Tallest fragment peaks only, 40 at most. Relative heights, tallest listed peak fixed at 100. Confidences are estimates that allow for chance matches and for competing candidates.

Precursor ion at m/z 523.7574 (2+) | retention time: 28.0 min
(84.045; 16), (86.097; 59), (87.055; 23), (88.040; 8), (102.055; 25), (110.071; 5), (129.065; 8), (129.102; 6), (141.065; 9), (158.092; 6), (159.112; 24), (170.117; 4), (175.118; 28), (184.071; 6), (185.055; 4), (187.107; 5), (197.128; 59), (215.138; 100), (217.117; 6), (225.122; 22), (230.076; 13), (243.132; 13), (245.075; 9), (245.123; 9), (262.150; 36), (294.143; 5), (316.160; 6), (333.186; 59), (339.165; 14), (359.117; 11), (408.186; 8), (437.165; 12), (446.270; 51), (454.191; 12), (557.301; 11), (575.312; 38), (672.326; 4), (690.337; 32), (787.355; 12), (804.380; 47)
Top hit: ELNDELASR
How sure: high, 99%
Mods: none | Elemental formula: C42H71N13O18 | Calculated mass: 1045.5040 Da | Precursor error: -3.6 ppm | Precursor neutral mass: 1045.500 Da
Marked peaks:
(84.045; 16) immonium E-H2O, (86.097; 59) immonium L/I, (87.055; 23) immonium N, (88.040; 8) immonium D, (102.055; 25) a1, (110.071; 5) unassigned, (129.065; 8) unassigned, (129.102; 6) unassigned, (141.065; 9) unassigned, (158.092; 6) y1-NH3, (159.112; 24) unassigned, (170.117; 4) unassigned, (175.118; 28) y1, (184.071; 6) unassigned, (185.055; 4) unassigned, (187.107; 5) unassigned, (197.128; 59) unassigned, (215.138; 100) a2, (217.117; 6) unassigned, (225.122; 22) b2-H2O, (230.076; 13) ND internal, (243.132; 13) b2, (245.075; 9) DE internal, (245.123; 9) y2-NH3, (262.150; 36) y2, (294.143; 5) unassigned, (316.160; 6) y3-NH3, (333.186; 59) y3, (339.165; 14) b3-H2O, (359.117; 11) NDE internal, (408.186; 8) unassigned, (437.165; 12) unassigned, (446.270; 51) y4, (454.191; 12) b4-H2O, (557.301; 11) y5-H2O, (575.312; 38) y5, (672.326; 4) y6-H2O, (690.337; 32) y6, (787.355; 12) y7-NH3, (804.380; 47) y7

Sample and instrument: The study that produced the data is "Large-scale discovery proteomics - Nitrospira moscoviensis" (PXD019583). The biological material was derived from Nitrospira moscoviensis. Peptides were generated by digestion with trypsin. The spectra were recorded on Q Exactive.